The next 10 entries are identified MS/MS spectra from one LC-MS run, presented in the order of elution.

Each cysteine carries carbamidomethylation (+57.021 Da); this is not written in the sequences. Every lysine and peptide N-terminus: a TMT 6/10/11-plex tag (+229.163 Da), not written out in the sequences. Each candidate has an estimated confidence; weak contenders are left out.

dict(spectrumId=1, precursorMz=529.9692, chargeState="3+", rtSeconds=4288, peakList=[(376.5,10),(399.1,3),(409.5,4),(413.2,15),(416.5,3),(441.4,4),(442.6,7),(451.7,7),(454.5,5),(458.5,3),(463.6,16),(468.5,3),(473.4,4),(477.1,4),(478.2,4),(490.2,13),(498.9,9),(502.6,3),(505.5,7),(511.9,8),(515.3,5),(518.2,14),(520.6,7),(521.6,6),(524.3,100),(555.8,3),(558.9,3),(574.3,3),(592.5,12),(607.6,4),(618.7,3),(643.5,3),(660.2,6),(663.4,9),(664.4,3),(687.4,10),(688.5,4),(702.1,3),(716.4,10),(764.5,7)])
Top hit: ACLIHTASEK (0.99)
Formula: C63[13C]8H120N16[15N]2O20S
Organism: Mus musculus
Measured neutral mass: 1586.886 Da
Annotation: 376.5 (y1 +K); 505.5 (y2 +E); 592.5 (y3 +S); 663.4 (y4 +A); 764.5 (y5 +T); 687.4 (b4); 413.2 (b5²⁺ +H); 463.6 (b6²⁺ +T); 498.9 (b7²⁺ or y7-H2O²⁺); 524.3 (precursor-H2O³⁺); 664.4 (y4+i); 688.5 (b4+i)

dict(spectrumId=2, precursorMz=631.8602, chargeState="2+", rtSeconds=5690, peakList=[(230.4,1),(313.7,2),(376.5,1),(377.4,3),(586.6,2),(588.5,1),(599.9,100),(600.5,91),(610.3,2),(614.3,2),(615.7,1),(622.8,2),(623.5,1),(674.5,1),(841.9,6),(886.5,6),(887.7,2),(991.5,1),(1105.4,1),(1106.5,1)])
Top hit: M[Oxidation]PYQILPR (0.90)
Formula: C55[13C]4H96N13[15N]O14S
Organism: Mus musculus
Measured neutral mass: 1261.706 Da
Annotation: 886.5 (y7); 377.4 (b1 +M[Oxidation]); 887.7 (y7+i)

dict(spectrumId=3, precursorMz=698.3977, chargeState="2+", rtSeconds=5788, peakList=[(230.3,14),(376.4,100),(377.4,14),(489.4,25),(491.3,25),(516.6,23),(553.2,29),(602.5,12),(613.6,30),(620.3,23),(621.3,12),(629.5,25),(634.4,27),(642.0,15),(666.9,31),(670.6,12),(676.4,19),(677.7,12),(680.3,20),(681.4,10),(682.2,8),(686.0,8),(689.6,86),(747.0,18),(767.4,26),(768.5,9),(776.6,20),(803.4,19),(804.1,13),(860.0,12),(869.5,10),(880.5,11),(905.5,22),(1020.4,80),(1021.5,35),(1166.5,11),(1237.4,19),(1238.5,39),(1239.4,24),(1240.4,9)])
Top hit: GTQLFEDK (0.99)
Formula: C57[13C]8H104N12[15N]2O19
Organism: Mus musculus
Measured neutral mass: 1394.781 Da
Annotation: 376.4 (y1 +K); 491.3 (y2 +D); 620.3 (y3 +E); 767.4 (y4 +F); 880.5 (y5 +L); 629.5 (b4); 776.6 (b5 +F); 905.5 (b6 +E); 1020.4 (b7 +D); 689.6 (precursor-H2O²⁺); 377.4 (y1+i); 621.3 (y3+i); 768.5 (y4+i); 1021.5 (b7+i)

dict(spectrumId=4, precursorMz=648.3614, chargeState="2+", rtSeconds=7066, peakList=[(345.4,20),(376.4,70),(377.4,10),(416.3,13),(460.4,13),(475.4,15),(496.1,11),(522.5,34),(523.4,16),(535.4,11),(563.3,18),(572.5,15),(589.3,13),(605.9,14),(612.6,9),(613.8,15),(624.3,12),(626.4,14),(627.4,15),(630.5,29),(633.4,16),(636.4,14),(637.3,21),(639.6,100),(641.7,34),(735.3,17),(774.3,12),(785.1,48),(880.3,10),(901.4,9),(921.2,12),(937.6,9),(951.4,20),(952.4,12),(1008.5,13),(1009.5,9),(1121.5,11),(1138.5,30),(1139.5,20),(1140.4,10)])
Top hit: DAFSSLSALR (0.99)
Formula: C54[13C]4H95N14[15N]O18
Organism: Mus musculus
Measured neutral mass: 1294.708 Da
Annotation: 951.4 (y9); 345.4 (b1 +D); 416.3 (b2 +A); 563.3 (b3 +F); 937.6 (b7); 1008.5 (b8 +A); 1121.5 (b9 +L); 535.4 (a3); 639.6 (precursor-H2O²⁺); 952.4 (y9+i); 1009.5 (b8+i)

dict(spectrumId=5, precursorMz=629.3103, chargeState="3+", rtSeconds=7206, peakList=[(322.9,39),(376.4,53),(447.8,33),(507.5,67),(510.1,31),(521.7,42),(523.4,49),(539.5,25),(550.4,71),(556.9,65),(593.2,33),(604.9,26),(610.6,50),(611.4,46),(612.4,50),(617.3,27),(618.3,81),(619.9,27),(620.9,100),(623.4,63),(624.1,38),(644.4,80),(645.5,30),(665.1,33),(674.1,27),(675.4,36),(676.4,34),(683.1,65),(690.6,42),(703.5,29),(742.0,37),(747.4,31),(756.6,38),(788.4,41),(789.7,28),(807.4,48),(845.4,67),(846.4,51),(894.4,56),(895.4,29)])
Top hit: WSDGLGFSYHNFAR (0.99)
Formula: C85[13C]4H121N22[15N]O23
Organism: Mus musculus
Measured neutral mass: 1884.909 Da
Annotation: 644.4 (y5); 807.4 (y6 +Y); 894.4 (y7 +S); 447.8 (y7²⁺); 618.3 (b3 +WSD); 675.4 (b4 +G); 788.4 (b5 +L); 845.4 (b6 +G); 690.6 (b10²⁺); 747.4 (b11²⁺ +N); 623.4 (precursor-H2O³⁺); 645.5 (y5+i); 895.4 (y7+i)

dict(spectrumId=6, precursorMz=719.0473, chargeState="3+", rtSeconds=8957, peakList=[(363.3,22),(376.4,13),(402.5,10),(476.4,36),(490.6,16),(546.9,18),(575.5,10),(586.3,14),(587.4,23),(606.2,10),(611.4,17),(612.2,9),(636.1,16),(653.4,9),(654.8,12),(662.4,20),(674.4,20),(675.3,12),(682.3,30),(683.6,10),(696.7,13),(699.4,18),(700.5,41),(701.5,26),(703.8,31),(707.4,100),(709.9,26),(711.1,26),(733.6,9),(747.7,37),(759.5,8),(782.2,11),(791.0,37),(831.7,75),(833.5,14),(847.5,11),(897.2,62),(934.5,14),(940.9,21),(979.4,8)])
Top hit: IGMVDYALESGGASVISTR (0.90)
Formula: C90[13C]4H156N23[15N]O31S
Measured neutral mass: 2154.120 Da
Annotation: 363.3 (y3 +STR); 476.4 (y4 +I); 575.5 (y5 +V); 662.4 (y6 +S); 733.6 (y7 +A); 847.5 (y9 +GG); 934.5 (y10 +S); 979.4 (b7); 611.4 (b9²⁺ +LE); 654.8 (b10²⁺ +S); 747.7 (b13²⁺ +GGA); 791.0 (b14²⁺ +S); 897.2 (b16²⁺ +VI); 940.9 (b17²⁺ +S); 674.4 (b11-H2O²⁺); 782.2 (b14-H2O²⁺); 831.7 (b15-H2O²⁺)

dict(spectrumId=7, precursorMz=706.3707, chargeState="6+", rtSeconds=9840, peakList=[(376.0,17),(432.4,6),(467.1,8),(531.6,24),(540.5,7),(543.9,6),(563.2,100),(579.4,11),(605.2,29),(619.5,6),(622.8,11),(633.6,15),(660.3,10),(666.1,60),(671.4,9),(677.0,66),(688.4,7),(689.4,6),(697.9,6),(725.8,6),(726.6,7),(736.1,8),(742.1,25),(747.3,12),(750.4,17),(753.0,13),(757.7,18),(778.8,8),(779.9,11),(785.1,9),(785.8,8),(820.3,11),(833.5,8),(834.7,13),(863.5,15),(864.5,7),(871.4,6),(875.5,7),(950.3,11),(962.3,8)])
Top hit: VEYELSEEGDEPQYLDLPSTATSVNIPDLLPGRK (0.90)
Formula: C182[13C]8H300N42[15N]2O64
Organism: Mus musculus
Measured neutral mass: 4232.181 Da
Annotation: 376.0 (y1 +K); 563.2 (y8²⁺); 619.5 (y9²⁺ +I); 725.8 (y11²⁺ +VN); 666.1 (y17³⁺); 750.4 (b4); 863.5 (b5 +L); 950.3 (b6 +S); 864.5 (b5+i)

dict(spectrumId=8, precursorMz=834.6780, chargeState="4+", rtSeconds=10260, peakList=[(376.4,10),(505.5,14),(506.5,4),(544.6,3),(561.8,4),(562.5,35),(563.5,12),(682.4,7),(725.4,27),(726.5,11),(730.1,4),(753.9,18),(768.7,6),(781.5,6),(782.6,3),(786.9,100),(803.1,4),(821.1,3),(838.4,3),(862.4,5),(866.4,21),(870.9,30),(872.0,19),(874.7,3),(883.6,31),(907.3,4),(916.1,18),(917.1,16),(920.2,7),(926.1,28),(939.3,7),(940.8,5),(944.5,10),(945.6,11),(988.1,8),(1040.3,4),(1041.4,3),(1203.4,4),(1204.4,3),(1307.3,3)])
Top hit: AQILLDCGEDNICVPDLQLDVYGEK (0.90)
Formula: C139[13C]8H237N33[15N]2O48S2
Organism: Mus musculus
Measured neutral mass: 3334.683 Da
Annotation: 376.4 (y1 +K); 505.5 (y2 +E); 562.5 (y3 +G); 725.4 (y4 +Y); 753.9 (y11²⁺); 803.1 (y12²⁺ +V); 768.7 (b5); 866.4 (b13²⁺); 916.1 (b14²⁺ +V); 506.5 (y2+i); 563.5 (y3+i); 726.5 (y4+i)

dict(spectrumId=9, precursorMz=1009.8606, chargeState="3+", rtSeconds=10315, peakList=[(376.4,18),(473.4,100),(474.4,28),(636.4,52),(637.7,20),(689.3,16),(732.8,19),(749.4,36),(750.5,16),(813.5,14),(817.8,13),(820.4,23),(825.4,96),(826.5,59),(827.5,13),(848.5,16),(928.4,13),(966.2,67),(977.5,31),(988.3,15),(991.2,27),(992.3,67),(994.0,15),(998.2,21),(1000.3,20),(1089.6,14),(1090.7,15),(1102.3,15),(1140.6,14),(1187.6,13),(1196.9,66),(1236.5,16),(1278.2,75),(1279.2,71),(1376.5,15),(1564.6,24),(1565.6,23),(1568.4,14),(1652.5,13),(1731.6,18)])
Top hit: AFDYVPWQSLQSPGDCVVLYPK (0.90)
Formula: C136[13C]8H213N29[15N]2O38S
Organism: Mus musculus
Measured neutral mass: 3026.560 Da
Annotation: 376.4 (y1 +K); 473.4 (y2 +P); 636.4 (y3 +Y); 749.4 (y4 +L); 848.5 (y5 +V); 732.8 (y11²⁺); 1102.3 (y17²⁺); 825.4 (b5); 1236.5 (b8 +PWQ); 1196.9 (b19²⁺); 1278.2 (b20²⁺ +Y); 1089.6 (y7-H2O); 1187.6 (b19-H2O²⁺); 1090.7 (b17²⁺ or y7-NH3); 474.4 (y2+i); 750.5 (y4+i)

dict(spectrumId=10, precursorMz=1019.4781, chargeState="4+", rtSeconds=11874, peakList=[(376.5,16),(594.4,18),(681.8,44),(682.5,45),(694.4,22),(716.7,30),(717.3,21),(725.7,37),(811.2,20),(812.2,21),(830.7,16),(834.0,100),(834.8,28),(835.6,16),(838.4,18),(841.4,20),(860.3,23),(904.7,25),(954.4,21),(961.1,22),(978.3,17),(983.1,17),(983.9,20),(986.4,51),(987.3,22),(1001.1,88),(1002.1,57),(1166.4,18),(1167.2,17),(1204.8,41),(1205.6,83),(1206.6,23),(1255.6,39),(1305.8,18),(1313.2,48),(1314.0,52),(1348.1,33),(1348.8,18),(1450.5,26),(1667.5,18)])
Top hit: SWVEETCESIDTPECPAEFESPPTLLFSLDGFR (0.90)
Formula: C178[13C]4H269N40[15N]O61S2
Organism: Mus musculus
Measured neutral mass: 4073.883 Da
Annotation: 841.4 (y7); 954.4 (y8 +L); 681.8 (y12²⁺); 1204.8 (y21²⁺); 1255.6 (y22²⁺ +T); 1313.2 (y23²⁺ +D); 860.3 (b5); 1450.5 (b10); 834.0 (b12²⁺ +DT); 1314.0 (b20²⁺); 1166.4 (b18-H2O²⁺); 1348.1 (b21-H2O²⁺); 725.7 (b10²⁺ or y13²⁺)

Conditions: In terms of species, the sample is from Mus musculus. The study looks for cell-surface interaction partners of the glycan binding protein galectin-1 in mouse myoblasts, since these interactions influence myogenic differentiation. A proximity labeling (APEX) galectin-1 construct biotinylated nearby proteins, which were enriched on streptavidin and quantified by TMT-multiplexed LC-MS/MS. Conditions of this sample: strain: C2C12; material: myoblast cells; treatment: APEX-galectin-1 proximity labeling; extract: streptavidin enrichment of biotinylated proteins. The digest was prepared with trypsin. Spectra from Orbitrap Fusion, fragmentation method CID. Fragment masses are of low resolution, good to about 0.5 m/z.